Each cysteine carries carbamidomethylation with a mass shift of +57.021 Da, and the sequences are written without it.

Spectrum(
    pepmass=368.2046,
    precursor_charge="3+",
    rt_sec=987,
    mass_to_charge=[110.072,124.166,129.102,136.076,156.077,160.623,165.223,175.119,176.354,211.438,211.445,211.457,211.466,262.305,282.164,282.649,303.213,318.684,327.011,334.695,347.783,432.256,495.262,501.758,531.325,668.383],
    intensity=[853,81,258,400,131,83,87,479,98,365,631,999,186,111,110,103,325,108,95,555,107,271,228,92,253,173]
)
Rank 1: ITGYHVEKR
Confidence: 0.99
Elemental formula: C49H79N15O14 | Error: -1.0 ppm | Precursor neutral mass: 1101.592 Da
Assignments: H immonium (110.072); Y immonium (136.076); y1 (175.119); y2 (303.213); y5++ (334.695); y3 (432.256); y8++ (495.262); y4 (531.325); y5 (668.383)

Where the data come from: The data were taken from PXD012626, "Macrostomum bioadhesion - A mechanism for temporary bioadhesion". This sample is of Macrostomum lignano origin. Protein cleavage by trypsin. Acquired on Q Exactive with HCD.